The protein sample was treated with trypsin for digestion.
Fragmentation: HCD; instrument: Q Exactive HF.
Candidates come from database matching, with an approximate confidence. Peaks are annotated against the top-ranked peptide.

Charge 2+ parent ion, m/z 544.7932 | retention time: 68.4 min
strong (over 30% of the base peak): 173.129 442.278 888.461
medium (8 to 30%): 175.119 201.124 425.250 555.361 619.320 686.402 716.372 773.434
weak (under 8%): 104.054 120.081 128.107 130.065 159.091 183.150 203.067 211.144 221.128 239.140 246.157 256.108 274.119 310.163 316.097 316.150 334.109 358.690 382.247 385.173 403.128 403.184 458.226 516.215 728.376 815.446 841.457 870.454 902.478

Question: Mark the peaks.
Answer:
175.12: y1 +R
442.28: y4 +PIG
555.36: y5 +I
686.40: y6 +M
773.43: y7 +S
888.46: y8 +D
201.12: b2 +SI
316.15: b3 +D
403.18: b4 +S
425.25: y4-NH3
870.45: y8-H2O
385.17: b4-H2O
516.22: b5-H2O
173.13: a2
183.15: int IP-CO
203.07: int DS
211.14: int IP
316.10: int DSM-H2O
334.11: int DSM
104.05: immonium M

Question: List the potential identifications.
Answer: SIDSMIPIGR 0.99
Likely co-fragmented peptide: WSVPPFEAR (2+, m/z 544.78): y2 246.16, b2 274.12, y5 619.32, y6 716.37, y7 815.45, y8 902.48